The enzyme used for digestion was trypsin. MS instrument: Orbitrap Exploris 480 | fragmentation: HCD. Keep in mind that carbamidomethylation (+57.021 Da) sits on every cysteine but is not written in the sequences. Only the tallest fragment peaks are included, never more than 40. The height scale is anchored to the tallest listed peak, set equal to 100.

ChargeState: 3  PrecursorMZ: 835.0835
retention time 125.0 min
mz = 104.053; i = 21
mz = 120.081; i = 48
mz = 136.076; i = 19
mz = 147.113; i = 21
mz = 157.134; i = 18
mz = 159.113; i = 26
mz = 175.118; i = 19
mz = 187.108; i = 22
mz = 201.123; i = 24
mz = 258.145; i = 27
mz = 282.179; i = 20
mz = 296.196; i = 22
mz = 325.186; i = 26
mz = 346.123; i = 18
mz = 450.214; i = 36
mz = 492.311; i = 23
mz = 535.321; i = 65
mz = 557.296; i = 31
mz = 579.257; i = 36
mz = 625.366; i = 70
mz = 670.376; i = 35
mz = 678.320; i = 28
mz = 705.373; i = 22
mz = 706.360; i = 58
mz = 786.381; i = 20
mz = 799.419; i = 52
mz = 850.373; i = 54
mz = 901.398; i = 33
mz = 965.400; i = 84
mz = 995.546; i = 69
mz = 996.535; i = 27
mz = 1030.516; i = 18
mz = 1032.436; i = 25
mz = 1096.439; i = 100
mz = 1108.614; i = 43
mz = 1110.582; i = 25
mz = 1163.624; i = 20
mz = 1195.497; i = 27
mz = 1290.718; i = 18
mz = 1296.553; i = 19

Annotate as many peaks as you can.
y10 (1096.439); y9 (965.400); b10 (995.546); y8 (850.373); b8 (799.419); b11 (1108.614); y5 (579.257); y4 (450.214); b7 (670.376); y9-CH4SO (901.398); b6 (557.296); y6 (678.320); y11 (1195.497); y10-CH4SO (1032.436); internal VT (201.123); M immonium (104.053); y12 (1296.553); y1 (175.118); b13-H2O (1290.718)

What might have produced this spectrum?
1. LGASEVIEPVLVTVMDGDVEAM(+15.99)GR, probability 99%